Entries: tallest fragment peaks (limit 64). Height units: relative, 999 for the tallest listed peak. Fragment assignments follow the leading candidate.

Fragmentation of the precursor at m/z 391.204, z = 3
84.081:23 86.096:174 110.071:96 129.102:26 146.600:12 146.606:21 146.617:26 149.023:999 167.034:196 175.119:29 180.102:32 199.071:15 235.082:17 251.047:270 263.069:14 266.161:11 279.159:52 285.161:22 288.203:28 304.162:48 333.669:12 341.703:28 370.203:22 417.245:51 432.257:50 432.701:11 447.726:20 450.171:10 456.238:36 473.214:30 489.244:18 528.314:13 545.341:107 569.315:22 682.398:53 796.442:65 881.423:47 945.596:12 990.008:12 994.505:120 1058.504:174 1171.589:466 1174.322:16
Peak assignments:
288.203	y2 +RI
417.245	y3 +E
545.341	y4 +K
682.398	y5 +H
341.703	y5++
796.442	y6 +N
456.238	y7++ +D
1058.504	y8 +M(+15.99)
528.314	y4-NH3
447.726	y7-NH3++
994.505	y8-CH4SO
1171.589	precursor
84.081	imm(K-NH3)
86.096	imm(L/I)
110.071	imm(H)
Peptide: IM(+15.99)DNHKERI (high, 99%)
Mods: oxidation on M2; Calculated mass: 1170.5815 Da; Share of listed intensity explained: 41%; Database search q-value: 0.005; Organism: Homo sapiens

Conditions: Species sampled: Homo sapiens. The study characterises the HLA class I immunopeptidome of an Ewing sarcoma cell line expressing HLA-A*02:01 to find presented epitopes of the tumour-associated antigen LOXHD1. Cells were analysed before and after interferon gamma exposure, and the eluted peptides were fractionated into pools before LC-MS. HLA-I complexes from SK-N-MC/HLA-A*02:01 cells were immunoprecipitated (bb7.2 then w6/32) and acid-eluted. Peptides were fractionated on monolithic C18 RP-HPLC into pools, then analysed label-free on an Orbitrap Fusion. Recorded for this sample: run type: fraction series; strain: SK-N-MC expressing HLA-A*02:01; material: cells; health: Ewing sarcoma; treatment: untreated; extract: HLA class I peptides (bb7.2 immunoprecipitation); fraction: 2. Keep in mind that nobody digested this sample with a protease before measuring it. The instrument was Orbitrap Fusion.